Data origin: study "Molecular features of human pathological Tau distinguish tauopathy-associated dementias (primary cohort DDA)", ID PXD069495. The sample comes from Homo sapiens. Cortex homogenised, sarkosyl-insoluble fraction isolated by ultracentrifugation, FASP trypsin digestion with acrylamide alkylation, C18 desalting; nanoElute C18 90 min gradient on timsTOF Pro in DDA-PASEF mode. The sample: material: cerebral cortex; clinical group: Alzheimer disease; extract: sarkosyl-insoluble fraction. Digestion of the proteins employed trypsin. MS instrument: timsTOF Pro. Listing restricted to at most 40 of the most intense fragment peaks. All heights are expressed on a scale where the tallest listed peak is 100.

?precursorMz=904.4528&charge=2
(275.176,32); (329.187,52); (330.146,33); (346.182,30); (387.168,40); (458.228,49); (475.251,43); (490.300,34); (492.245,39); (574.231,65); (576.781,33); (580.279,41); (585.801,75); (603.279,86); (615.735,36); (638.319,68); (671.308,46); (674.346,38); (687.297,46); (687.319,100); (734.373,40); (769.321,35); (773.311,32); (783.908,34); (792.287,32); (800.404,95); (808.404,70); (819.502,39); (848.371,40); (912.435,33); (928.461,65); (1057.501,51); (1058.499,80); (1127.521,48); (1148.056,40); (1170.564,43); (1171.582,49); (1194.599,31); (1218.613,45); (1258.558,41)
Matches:
- NMAEQIIQEIYSQIQ | 0.99
Precursor mass error: +4.9 ppm; Matched intensity: 32%; Source protein: Transketolase (TKT, P29401); Measured neutral mass: 1806.891 Da; Residues the ladder does not order: N1-Q5, S12-Q15
Peak identities:
y4-NH3: 458.228
y4: 475.251
IYSQ internal: 492.245
b5: 574.231
y5: 638.319
b6: 687.319
y6-NH3: 734.373
b7: 800.404
b8: 928.461
b9: 1057.501